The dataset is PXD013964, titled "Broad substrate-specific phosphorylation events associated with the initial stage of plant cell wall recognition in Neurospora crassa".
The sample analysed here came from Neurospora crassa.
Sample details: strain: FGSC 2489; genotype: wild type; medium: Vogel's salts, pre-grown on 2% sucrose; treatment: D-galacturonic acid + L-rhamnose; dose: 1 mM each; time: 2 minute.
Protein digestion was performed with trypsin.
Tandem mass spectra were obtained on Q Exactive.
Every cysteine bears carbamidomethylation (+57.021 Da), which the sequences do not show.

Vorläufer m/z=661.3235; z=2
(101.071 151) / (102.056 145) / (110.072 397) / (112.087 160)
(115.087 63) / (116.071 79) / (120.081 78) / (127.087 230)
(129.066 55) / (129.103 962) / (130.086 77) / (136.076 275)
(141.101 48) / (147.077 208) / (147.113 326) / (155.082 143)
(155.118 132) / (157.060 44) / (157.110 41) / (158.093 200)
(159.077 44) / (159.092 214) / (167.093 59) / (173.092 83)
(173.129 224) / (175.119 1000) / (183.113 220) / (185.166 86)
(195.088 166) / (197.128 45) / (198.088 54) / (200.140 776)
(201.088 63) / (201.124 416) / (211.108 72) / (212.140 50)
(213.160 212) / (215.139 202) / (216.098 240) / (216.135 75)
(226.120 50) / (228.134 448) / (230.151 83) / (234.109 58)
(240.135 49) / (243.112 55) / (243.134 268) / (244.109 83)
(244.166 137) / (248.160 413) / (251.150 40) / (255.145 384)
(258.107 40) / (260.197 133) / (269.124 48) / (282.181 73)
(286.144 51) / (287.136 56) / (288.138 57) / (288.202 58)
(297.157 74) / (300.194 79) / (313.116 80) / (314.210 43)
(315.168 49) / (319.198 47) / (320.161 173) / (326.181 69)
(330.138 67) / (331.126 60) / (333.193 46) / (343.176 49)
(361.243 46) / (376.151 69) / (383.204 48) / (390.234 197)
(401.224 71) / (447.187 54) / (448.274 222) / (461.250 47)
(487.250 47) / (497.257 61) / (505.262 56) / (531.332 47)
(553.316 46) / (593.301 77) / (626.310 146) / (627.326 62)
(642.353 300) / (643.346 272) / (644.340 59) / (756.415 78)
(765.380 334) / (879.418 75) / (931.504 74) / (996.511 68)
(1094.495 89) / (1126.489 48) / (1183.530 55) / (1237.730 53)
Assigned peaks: 147.113 y1; 248.160 y2; 319.198 y3; 390.234 y4; 505.262 y5; 765.380 y7; 879.418 y8; 228.134 b2; 315.168 b3; 129.103 y1-H2O; 130.086 y1-NH3; 230.151 y2-H2O; 487.250 y5-H2O; 211.108 b2-NH3; 297.157 b3-H2O; 200.140 a2; 258.107 internal DAA; 330.138 internal SQN; 376.151 internal PYD; 447.187 internal PYDA; 101.071 imm Q; 136.076 imm Y
Putative peptide: NLSQNPYDAATK
Certainty: almost certain, 99%
Modified residues: none
Monoisotopic mass: 1320.6310 Da
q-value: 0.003
Source protein: Phospholipase A-2-activating protein (NCU00880, Q7SFF1)
Cleavage: one end was not made by the enzyme
Order not shown by the fragments: N1-L2, P6-Y7